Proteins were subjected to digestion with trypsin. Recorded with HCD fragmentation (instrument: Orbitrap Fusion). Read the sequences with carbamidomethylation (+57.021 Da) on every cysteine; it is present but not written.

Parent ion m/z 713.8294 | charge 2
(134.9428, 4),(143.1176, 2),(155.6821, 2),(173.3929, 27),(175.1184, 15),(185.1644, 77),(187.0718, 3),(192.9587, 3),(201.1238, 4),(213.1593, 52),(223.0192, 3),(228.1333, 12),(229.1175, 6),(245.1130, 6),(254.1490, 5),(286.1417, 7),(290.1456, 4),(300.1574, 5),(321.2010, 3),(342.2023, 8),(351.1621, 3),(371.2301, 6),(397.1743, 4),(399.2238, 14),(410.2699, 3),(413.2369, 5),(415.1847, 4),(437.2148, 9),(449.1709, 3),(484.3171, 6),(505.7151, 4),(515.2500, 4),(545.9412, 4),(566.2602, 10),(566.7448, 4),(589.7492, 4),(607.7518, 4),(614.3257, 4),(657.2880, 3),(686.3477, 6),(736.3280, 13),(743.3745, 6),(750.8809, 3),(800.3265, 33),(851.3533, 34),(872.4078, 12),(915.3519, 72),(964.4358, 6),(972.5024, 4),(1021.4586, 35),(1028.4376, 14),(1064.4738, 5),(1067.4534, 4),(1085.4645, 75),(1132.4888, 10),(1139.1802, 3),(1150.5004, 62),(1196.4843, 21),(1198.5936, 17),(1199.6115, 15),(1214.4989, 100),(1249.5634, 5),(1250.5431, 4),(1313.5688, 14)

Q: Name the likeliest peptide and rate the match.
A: IVQ[Deamidated]GIDSM[Oxidation]EFDR
Match probability: 0.99

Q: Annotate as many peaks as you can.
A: y1+ +R (175.1184); y2+ +D (290.1456); y3+ +F (437.2148); y4+ +E (566.2602); y6+ +SM[Oxidation] (800.3265); y7+ +D (915.3519); y8+ +I (1028.4376); y9+ +G (1085.4645); y10+ +Q[Deamidated] (1214.4989); y10++ (607.7518); y11+ +V (1313.5688); y11++ (657.2880); b2+ +IV (213.1593); b3+ +Q[Deamidated] (342.2023); b4+ +G (399.2238); y6-CH4SO+ (736.3280); y7-CH4SO+ (851.3533); y7-H2O++ (449.1709); y8-CH4SO+ (964.4358); y8-H2O++ (505.7151); y9-CH4SO+ (1021.4586); y9-H2O+ (1067.4534); y10-CH4SO+ (1150.5004); y10-H2O+ (1196.4843); y11-CH4SO+ (1249.5634); a2+ (185.1644); a4+ (371.2301); int(Q[Deamidated]G) (187.0718); int(VQ[Deamidated]-CO) (201.1238); int(VQ[Deamidated]) (229.1175); int(VQ[Deamidated]G) (286.1417); int(Q[Deamidated]GI) (300.1574); int(Q[Deamidated]GID) (415.1847)

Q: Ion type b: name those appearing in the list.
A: b2, b3 and b4.

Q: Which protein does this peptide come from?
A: Pyruvate, phosphate dikinase (ppdK, A0A0D8FS54), residues 145 to 156.

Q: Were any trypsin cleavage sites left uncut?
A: Missed sites: 0.